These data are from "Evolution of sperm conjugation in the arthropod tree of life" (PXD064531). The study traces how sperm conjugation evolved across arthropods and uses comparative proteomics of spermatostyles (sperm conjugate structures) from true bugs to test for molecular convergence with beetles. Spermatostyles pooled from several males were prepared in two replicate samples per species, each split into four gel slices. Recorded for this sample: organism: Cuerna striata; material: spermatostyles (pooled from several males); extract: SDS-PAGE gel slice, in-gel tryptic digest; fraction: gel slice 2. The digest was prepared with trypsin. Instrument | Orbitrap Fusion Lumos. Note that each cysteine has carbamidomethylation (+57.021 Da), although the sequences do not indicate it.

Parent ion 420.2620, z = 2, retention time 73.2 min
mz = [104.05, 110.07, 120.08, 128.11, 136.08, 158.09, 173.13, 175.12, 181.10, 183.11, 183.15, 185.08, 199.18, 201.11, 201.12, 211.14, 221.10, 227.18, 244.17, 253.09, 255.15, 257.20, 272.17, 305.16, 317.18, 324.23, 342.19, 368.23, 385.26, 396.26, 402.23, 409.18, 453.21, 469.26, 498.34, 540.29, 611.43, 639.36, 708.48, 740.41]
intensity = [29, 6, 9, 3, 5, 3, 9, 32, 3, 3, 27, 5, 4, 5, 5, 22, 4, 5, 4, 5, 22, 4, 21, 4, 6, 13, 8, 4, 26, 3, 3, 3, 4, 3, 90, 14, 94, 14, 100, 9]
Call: MPLIIPR (0.99)
Modified residues: none
Molecular formula: C39H70N10O8S
Error: -0.5 ppm
Share of listed intensity explained: 80%
Bond coverage: 6 of 6
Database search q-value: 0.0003
Protein: Tyrosinase copper-binding domain-containing protein (g.24547, A0A1B6ERM2)
Protein positions: 86-92
Precursor neutral mass: 838.509 Da
Order not shown by the fragments: none
Fragment annotation:
| m/z | ion |
|---|---|
| 104.05 | imm M |
| 158.09 | y(1)-NH3 |
| 175.12 | y(1) |
| 183.15 | internal PL-CO |
| 199.18 | internal LI-CO |
| 201.11 | a(2) |
| 211.14 | internal PL |
| 227.18 | internal LI |
| 255.15 | y(2)-NH3 |
| 272.17 | y(2) |
| 324.23 | internal PLI |
| 342.19 | b(3) |
| 368.23 | y(3)-NH3 |
| 385.26 | y(3) |
| 498.34 | y(4) |
| 611.43 | y(5) |
| 708.48 | y(6) |
Likely also present: VTVAFFR [z=2] - b(2) 201.12, y(3) 469.26, y(4) 540.29, y(5) 639.36, y(6) 740.41